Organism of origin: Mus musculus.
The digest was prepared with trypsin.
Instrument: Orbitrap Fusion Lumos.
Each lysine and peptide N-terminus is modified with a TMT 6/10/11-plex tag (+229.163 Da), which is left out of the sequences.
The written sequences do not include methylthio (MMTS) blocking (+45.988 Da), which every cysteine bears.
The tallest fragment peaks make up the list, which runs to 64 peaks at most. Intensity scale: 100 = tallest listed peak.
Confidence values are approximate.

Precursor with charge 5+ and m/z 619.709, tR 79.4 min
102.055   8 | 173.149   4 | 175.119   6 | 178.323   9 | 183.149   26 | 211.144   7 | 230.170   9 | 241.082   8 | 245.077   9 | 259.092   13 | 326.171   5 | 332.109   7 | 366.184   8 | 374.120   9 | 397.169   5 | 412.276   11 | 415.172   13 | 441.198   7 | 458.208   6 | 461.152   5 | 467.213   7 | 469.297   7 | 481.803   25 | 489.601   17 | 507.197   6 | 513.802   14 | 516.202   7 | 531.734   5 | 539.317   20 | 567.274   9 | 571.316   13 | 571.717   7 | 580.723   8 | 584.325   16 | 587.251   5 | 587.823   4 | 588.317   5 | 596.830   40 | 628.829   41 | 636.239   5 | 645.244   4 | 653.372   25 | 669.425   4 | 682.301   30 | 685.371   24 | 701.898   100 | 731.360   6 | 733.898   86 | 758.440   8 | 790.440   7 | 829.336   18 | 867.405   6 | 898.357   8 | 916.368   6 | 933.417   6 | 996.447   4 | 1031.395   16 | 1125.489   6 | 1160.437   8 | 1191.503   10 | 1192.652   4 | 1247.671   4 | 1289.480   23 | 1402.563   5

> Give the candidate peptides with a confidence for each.
S(+79.97)LGDM(+15.99)SDEELLLPIDDYLAM(+15.99)KR
P(correct): 99%

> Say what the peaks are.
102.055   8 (immonium E) | 173.149   4 (?) | 175.119   6 (y1) | 178.323   9 (?) | 183.149   26 (internal LP-CO) | 211.144   7 (internal LP) | 230.170   9 (tag ion) | 241.082   8 (internal EE-H2O) | 245.077   9 (internal DE) | 259.092   13 (internal EE) | 326.171   5 (internal PID) | 332.109   7 (internal SDE) | 366.184   8 (?) | 374.120   9 (internal DEE) | 397.169   5 (b1) | 412.276   11 (b2-H3PO4) | 415.172   13 (?) | 441.198   7 (internal PIDD) | 458.208   6 (?) | 461.152   5 (internal SDEE) | 467.213   7 (?) | 469.297   7 (b3-H3PO4) | 481.803   25 (y6-CH4SO^2) | 489.601   17 (y10^3) | 507.197   6 (?) | 513.802   14 (y6^2) | 516.202   7 (?) | 531.734   5 (?) | 539.317   20 (y7-CH4SO^2) | 567.274   9 (b3) | 571.316   13 (y7^2) | 571.717   7 (?) | 580.723   8 (?) | 584.325   16 (b4-H3PO4) | 587.251   5 (?) | 587.823   4 (?) | 588.317   5 (?) | 596.830   40 (y8-CH4SO^2) | 628.829   41 (y8^2) | 636.239   5 (?) | 645.244   4 (?) | 653.372   25 (y9-CH4SO^2) | 669.425   4 (?) | 682.301   30 (b4) | 685.371   24 (y9^2) | 701.898   100 (y10-CH4SO^2) | 731.360   6 (b5-H3PO4) | 733.898   86 (y10^2) | 758.440   8 (y11-CH4SO^2) | 790.440   7 (y11^2) | 829.336   18 (b5) | 867.405   6 (?) | 898.357   8 (b6-H2O) | 916.368   6 (b6) | 933.417   6 (b7-H3PO4) | 996.447   4 (?) | 1031.395   16 (b7) | 1125.489   6 (?) | 1160.437   8 (b8) | 1191.503   10 (b9-H3PO4) | 1192.652   4 (y8-CH4SO) | 1247.671   4 (?) | 1289.480   23 (b9) | 1402.563   5 (b10)

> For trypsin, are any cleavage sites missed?
1, namely after K21.

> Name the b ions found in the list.
b1, b3, b4, b5, b6, b7, b8, b9 and b10.

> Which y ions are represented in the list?
y1, y6, y7, y8, y9, y10 and y11.